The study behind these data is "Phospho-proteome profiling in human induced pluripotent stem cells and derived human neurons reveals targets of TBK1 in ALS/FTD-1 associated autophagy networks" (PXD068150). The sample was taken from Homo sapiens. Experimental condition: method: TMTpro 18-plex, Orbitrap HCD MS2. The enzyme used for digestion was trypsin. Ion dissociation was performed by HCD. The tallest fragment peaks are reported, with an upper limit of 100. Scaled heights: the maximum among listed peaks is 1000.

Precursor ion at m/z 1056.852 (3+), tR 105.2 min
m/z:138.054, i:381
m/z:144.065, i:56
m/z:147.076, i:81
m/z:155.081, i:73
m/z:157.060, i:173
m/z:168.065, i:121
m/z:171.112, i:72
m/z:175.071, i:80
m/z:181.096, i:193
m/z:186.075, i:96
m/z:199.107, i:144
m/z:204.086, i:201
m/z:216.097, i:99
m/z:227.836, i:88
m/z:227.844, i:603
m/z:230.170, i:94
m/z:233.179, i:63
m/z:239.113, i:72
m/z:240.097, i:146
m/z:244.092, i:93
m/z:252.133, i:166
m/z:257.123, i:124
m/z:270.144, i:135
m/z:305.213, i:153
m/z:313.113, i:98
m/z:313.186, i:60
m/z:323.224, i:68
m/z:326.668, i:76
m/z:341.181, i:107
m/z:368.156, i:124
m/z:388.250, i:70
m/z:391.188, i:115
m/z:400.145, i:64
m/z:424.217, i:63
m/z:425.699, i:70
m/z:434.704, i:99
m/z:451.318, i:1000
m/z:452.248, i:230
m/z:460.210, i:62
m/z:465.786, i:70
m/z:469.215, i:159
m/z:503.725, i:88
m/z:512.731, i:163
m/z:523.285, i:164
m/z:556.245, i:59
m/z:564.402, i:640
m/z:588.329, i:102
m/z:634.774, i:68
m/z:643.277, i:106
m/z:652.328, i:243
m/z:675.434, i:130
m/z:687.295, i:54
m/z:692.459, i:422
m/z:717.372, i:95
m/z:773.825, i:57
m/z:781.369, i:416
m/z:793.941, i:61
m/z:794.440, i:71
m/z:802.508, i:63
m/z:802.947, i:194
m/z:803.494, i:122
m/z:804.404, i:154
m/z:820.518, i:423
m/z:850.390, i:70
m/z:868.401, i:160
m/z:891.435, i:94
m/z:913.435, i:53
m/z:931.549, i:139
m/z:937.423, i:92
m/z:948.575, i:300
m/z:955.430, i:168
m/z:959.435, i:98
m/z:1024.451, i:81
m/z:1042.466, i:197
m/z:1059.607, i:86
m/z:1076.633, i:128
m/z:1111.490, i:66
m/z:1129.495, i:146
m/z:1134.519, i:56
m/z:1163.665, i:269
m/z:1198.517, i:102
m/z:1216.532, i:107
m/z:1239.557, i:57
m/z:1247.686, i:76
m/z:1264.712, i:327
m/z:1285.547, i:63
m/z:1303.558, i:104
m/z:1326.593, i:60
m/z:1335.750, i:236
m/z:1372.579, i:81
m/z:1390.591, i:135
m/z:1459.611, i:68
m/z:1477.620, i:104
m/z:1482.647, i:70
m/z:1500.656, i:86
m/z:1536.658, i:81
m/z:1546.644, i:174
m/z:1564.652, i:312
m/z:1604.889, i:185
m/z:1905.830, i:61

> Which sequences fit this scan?
#1 (tmtpro)-M(ox)AEESSSSSSSSSPTAATSQQQQLK(tmtpro) - very strong, 99%

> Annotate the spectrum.
147.076 [int. SS-CO], 157.060 [int. SS-H2O], 171.112 [int. PT-CO], 175.071 [int. SS], 181.096 [int. PT-H2O], 199.107 [int. PT], 216.097 [int. SQ], 252.133 [int. PTA-H2O], 257.123 [int. QQ], 270.144 [int. PTA], 305.213 [tag ion], 341.181 [int. PTAA], 451.318 [y1], 452.248 [b1], 523.285 [b2], 564.402 [y2], 588.329 [b3-CH4SO], 652.328 [b3], 675.434 [y3-NH3], 692.459 [y3], 717.372 [b4-CH4SO], 781.369 [b4], 793.941 [y12-H2O(2+)], 794.440 [y12-NH3(2+)], 802.508 [y4-H2O], 802.947 [y12(2+)], 803.494 [y4-NH3], 804.404 [b5-CH4SO], 820.518 [y4], 850.390 [b5-H2O], 868.401 [b5], 891.435 [b6-CH4SO], 931.549 [y5-NH3], 937.423 [b6-H2O], 948.575 [y5], 955.430 [b6], 1024.451 [b7-H2O], 1042.466 [b7], 1059.607 [y6-NH3], 1076.633 [y6], 1111.490 [b8-H2O], 1129.495 [b8], 1163.665 [y7], 1198.517 [b9-H2O], 1216.532 [b9], 1239.557 [b10-CH4SO], 1247.686 [y8-NH3], 1264.712 [y8], 1285.547 [b10-H2O], 1303.558 [b10], 1326.593 [b11-CH4SO], 1335.750 [y9], 1372.579 [b11-H2O], 1390.591 [b11], 1459.611 [b12-H2O], 1477.620 [b12], 1500.656 [b13-CH4SO], 1536.658 [a13], 1546.644 [b13-H2O], 1564.652 [b13], 1604.889 [y12]

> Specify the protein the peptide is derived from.
Cullin-4B (CUL4B, Q13620), residues 134 to 158.

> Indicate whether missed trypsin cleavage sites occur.
There are none.

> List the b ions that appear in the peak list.
b1, b2, b3, b4, b5, b6, b7, b8, b9, b10, b11, b12 and b13.